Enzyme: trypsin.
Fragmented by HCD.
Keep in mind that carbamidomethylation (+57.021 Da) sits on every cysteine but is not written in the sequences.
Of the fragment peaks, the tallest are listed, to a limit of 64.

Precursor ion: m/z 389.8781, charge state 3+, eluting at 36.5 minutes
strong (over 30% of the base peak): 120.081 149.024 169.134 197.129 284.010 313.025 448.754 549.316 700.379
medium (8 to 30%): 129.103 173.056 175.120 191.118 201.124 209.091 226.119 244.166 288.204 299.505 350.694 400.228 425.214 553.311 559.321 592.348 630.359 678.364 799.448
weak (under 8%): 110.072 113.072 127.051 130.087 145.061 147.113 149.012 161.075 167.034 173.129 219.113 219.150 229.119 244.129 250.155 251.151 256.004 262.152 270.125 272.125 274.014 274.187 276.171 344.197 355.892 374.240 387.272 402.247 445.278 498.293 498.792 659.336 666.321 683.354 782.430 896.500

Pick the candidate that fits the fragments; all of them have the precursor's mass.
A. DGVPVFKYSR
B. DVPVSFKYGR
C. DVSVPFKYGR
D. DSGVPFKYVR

A - DGVPVFKYSR.

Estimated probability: 99%
Fragment annotation:
  700.379 y5
  448.754 y7^2
  169.134 VP-CO internal
  120.081 immonium F
  197.129 VP internal
  553.311 y4
  799.448 y6
  425.214 y3
  299.505 y7^3
  175.120 y1
  400.228 y6^2
  173.056 b2
  350.694 y5^2
  276.171 FK internal
  145.061 a2
  262.152 y2
  896.500 y7
  244.129 a3
  344.197 PVF internal
  272.125 b3
  683.354 y5-NH3
  498.293 y8^2
  782.430 y6-NH3